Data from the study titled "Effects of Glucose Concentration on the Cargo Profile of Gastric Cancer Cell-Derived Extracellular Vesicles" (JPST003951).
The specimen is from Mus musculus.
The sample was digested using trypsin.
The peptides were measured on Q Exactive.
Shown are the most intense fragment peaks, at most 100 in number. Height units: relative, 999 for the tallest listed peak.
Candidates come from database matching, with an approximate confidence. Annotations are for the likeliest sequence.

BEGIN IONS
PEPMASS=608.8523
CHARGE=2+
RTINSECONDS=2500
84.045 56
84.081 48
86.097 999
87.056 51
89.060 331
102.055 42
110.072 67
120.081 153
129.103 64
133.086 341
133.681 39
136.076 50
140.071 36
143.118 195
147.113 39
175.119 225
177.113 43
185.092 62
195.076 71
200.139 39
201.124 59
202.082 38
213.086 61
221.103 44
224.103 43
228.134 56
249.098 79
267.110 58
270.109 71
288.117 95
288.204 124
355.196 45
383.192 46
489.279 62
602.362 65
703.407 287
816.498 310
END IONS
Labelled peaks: [(175.119, "y1"), (288.204, "y2"), (489.279, "y4"), (602.362, "y5"), (703.407, "y6"), (816.498, "y7"), (288.117, "b3"), (213.086, "b2-H2O"), (270.109, "b3-H2O"), (383.192, "b4-H2O"), (102.055, "a1"), (200.139, "int. NL-CO"), (201.124, "int. LS"), (202.082, "int. SN"), (228.134, "int. NL"), (84.045, "imm. E-H2O"), (86.097, "imm. L/I"), (87.056, "imm. N")]
Top hit: ETGIITLSNLR (0.99)
Elemental formula: C52H93N15O18
Precursor mass error: +6.4 ppm
Cleavages seen: 7 of 10
From protein: FAT atypical cadherin 1 (Fat1, A0A1L1SQU7)
Taxon: Mus musculus